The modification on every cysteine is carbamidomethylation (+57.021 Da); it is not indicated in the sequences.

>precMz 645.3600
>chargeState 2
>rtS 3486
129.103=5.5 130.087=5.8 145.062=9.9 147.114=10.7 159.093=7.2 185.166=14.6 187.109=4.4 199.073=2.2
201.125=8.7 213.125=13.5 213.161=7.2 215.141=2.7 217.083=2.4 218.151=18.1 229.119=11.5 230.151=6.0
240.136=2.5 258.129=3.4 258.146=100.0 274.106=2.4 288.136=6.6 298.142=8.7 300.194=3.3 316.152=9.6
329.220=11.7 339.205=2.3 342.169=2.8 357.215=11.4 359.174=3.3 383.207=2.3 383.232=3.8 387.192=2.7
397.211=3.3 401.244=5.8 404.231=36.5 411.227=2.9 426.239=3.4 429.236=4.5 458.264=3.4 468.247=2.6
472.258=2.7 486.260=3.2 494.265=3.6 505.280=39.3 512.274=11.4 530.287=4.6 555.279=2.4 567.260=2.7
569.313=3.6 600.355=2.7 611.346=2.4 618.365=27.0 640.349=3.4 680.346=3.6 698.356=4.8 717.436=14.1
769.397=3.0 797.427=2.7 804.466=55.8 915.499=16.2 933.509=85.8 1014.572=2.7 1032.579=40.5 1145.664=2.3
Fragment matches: y1+ (147.114), y2+ (218.151), y3+ (404.231), y4+ (505.280), y5+ (618.365), y6+ (717.436), y7+ (804.466), y8+ (933.509), y9+ (1032.579), y10+ (1145.664), b2+ (145.062), b3+ (258.146), b4+ (357.215), b5+ (486.260), y1-H2O+ (129.103), y1-NH3+ (130.087), y2-NH3+ (201.125), y5-H2O+ (600.355), y8-H2O+ (915.499), y9-H2O+ (1014.572), b3-H2O+ (240.136), b4-H2O+ (339.205), b5-H2O+ (468.247), b6-H2O+ (555.279), a3+ (230.151), a4+ (329.220), a5+ (458.264), internal LV-CO (185.166), internal SV (187.109), internal ES-H2O (199.073), internal LV (213.161), internal LT (215.141), internal ES (217.083), internal VE (229.119), internal TW (288.136), internal VES-H2O (298.142), internal SVL (300.194), internal VES (316.152), internal TWA (359.174), internal SVLT (401.244), internal LVES (429.236), internal LTWA (472.258), imm. W (159.093)
Call: SGLVESVLTWAK (confidence 0.99)
Modified residues: none
Formula: C59H96N14O18
Error: +2.1 ppm
Share of listed intensity explained: 88%
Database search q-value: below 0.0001
Protein: DNA topoisomerase 2 (LOC113498195, A0A7E5W079)
Position in protein: 410-421
Species: Trichoplusia ni
Precursor neutral mass: 1288.705 Da

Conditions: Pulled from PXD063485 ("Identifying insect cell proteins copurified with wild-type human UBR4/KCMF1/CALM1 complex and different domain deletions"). The sample under study is from Trichoplusia ni. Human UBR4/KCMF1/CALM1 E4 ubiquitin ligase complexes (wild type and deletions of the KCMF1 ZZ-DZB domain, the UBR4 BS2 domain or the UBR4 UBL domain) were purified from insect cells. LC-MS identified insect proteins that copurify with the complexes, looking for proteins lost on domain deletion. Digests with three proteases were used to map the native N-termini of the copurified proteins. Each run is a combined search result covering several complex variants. Sample details: strain: High Five cells; material: purified recombinant human UBR4/KCMF1/CALM1 complex with copurified insect proteins; extract: HisTrap affinity and size-exclusion purification. Proteins were cut into peptides with trypsin. Instrument and fragmentation method: Orbitrap Exploris 480, HCD.